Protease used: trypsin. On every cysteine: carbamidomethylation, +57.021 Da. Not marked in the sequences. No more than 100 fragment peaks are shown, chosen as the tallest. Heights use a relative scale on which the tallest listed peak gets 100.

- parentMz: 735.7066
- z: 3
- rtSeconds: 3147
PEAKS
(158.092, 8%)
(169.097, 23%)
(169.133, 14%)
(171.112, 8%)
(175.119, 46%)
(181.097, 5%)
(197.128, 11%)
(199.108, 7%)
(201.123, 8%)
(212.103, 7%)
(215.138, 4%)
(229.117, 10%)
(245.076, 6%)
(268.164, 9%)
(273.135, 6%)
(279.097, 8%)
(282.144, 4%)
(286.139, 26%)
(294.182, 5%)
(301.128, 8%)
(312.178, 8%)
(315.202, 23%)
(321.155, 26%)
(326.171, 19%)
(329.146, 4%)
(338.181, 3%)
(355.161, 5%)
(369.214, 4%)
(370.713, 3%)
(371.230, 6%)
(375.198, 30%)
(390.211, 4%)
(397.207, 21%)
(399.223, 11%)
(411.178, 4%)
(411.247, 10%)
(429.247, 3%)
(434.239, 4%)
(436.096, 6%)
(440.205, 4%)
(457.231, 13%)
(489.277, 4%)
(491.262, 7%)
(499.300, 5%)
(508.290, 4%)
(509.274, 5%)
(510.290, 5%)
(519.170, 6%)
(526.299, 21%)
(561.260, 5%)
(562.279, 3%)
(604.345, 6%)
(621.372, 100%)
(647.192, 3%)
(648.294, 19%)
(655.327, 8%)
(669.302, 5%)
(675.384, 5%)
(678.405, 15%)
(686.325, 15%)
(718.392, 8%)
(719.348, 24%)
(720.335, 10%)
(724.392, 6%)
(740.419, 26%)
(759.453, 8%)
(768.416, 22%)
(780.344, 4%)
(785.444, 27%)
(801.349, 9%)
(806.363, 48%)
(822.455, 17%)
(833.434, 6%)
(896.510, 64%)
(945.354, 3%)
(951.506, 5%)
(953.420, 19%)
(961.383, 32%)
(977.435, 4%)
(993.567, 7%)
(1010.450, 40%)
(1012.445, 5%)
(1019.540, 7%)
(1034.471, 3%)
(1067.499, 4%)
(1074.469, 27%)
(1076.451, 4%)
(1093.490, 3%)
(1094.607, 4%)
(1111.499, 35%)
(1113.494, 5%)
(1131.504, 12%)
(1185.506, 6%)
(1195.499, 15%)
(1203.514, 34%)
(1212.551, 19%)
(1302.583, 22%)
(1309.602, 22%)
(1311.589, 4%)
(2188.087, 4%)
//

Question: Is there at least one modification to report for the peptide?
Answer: No modification to report.

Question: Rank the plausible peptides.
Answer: HYRPTIKPTTGFSASADAER, 99%

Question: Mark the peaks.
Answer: 896.510 b7+ | 806.363 y8+ | 175.119 y1+ | 1010.450 y10+ | 1111.499 y11+ | 375.198 y3+ | 740.419 a6+ | 719.348 y14++ | 1309.602 y13+ | 768.416 b6+ | 648.294 y6+ | 1212.551 y12+ | 953.420 y9+ | 457.231 b3+ | 229.117 b3++ | 301.128 b2+ | 158.092 y1-NH3+ | 655.327 b5+ | 993.567 b8+ | 273.135 a2+ | 561.260 y5+ | 440.205 b3-NH3+ | 1094.607 b9+ | 1093.490 y11-H2O+
Probable co-eluting peptide: APVEICDCPNPAK [z=2] - 169.097 b2+ | 268.164 b3+ | 315.202 y3+ | 397.207 b4+ | 429.247 y4+ | 510.290 b5+ | 526.299 y5+ | 686.325 y6+ | 801.349 y7+ | 961.383 y8+ | 1074.469 y9+ | 1203.514 y10+ | 1302.583 y11+